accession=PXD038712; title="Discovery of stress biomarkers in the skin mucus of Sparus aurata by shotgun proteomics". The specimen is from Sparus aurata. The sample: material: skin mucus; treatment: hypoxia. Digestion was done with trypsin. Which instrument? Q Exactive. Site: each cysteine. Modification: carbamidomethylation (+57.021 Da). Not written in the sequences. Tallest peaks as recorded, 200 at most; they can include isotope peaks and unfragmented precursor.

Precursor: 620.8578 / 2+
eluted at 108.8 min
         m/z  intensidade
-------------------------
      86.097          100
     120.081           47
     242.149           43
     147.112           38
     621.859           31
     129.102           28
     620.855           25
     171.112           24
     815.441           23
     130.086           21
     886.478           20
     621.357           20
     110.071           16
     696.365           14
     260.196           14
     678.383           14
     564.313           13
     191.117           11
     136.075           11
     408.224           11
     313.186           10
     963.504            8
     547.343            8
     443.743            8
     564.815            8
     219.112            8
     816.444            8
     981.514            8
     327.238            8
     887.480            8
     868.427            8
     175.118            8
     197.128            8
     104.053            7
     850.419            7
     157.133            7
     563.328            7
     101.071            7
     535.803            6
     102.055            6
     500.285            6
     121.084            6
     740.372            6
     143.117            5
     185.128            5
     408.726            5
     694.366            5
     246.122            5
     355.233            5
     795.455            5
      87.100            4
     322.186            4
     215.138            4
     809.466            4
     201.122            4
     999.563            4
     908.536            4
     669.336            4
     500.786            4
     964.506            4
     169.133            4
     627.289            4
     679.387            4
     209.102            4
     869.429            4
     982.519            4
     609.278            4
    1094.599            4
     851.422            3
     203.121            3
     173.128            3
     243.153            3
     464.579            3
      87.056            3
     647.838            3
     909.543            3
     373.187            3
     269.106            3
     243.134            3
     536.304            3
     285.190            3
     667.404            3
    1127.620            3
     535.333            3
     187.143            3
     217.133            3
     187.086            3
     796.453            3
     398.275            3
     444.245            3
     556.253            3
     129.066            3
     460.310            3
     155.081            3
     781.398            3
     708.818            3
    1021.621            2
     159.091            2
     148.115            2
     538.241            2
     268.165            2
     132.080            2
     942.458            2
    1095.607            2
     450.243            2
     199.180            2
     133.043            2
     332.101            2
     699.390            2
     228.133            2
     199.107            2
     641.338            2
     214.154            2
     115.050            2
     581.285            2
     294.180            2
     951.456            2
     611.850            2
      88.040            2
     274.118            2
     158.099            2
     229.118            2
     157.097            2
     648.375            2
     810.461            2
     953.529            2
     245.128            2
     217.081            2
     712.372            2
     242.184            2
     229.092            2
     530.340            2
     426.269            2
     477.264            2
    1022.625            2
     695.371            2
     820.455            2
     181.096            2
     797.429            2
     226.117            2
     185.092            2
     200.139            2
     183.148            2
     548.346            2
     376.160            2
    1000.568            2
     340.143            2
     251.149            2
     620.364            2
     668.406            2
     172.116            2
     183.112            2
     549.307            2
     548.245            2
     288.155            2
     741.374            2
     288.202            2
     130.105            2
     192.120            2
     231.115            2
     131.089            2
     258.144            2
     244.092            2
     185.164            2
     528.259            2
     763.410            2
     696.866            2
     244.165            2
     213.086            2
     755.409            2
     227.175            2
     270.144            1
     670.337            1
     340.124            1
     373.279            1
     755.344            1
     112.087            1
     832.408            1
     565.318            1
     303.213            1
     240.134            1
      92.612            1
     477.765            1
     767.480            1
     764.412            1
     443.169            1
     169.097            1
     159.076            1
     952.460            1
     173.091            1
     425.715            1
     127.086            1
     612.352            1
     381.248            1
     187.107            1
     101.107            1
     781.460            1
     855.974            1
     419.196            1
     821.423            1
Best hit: LGALAHMSSLLK
How sure: 0.99
Calculated mass: 1239.7009 Da | Error: +0.1 ppm | Source protein: Plakophilin 1 (PKP1, A0A671YI06) | Organism: Sparus aurata | Order not shown by the fragments: none
Fragment assignments: y1 = 147.112, y2 = 260.196, y3 = 373.279, y4 = 460.310, y5 = 547.343, y6 = 678.383, y7 = 815.441, y7²⁺ = 408.224, y8 = 886.478, y8²⁺ = 443.743, y9 = 999.563, y9²⁺ = 500.285, y10²⁺ = 535.803, y11 = 1127.620, y11²⁺ = 564.313, b2 = 171.112, b3 = 242.149, b4 = 355.233, b5 = 426.269, b6 = 563.328, b7 = 694.366, b8 = 781.398, b9 = 868.427, b10 = 981.514, b11 = 1094.599, y1-H2O = 129.102, y1-NH3 = 130.086, y2-H2O = 242.184, y7-H2O = 797.429, b9-H2O = 850.419, b9-H2O²⁺ = 425.715, b10-H2O = 963.504, a2 = 143.117, a3 = 214.154, a4 = 327.238, a5 = 398.275, a6 = 535.333, precursor-H2O²⁺ = 611.850, precursor²⁺ = 620.855, internal GA-CO = 101.071, internal GA = 129.066, internal AL-CO = 157.133, internal SL-CO = 173.128, internal SL-H2O = 183.112, internal AL = 185.128, internal LL-CO = 199.180, internal SL = 201.122, internal AH = 209.102, internal LL = 227.175, internal HM = 269.106, internal SSL-H2O = 270.144, internal SSL = 288.155, internal GALA = 313.186, internal LAH = 322.186, internal AHM = 340.143, internal MSSL = 419.196, internal HMSS = 443.169, imm(L/I) = 86.097, imm(K) = 101.107, imm(M) = 104.053, imm(H) = 110.071, imm(L/I) iso1 = 87.100, y1-H2O iso1 = 130.105, y1-NH3 iso1 = 131.089, y1 iso1 = 148.115, b2 iso1 = 172.116, b3 iso1 = 243.153, y7²⁺ iso1 = 408.726, y8²⁺ iso1 = 444.245, y9²⁺ iso1 = 500.786, y10²⁺ iso1 = 536.304, y5 iso1 = 548.346, y11²⁺ iso1 = 564.815, y11²⁺ iso2 = 565.318, precursor-H2O²⁺ iso1 = 612.352, precursor²⁺ iso1 = 621.357, y6 iso1 = 679.387, b7 iso1 = 695.371, y7 iso1 = 816.444, b9-H2O iso1 = 851.422, b9 iso1 = 869.429, y8 iso1 = 887.480, b10-H2O iso1 = 964.506, b10 iso1 = 982.519, y9 iso1 = 1000.568, b11 iso1 = 1095.607
Likely co-fragmented peptide: FALENNFLLQHNIRK, charge 3, m/z 619.67; its peaks: b2 = 219.112, y2 = 303.213, y4 = 530.340, y6 = 795.455, y7 = 908.536, y8 = 1021.621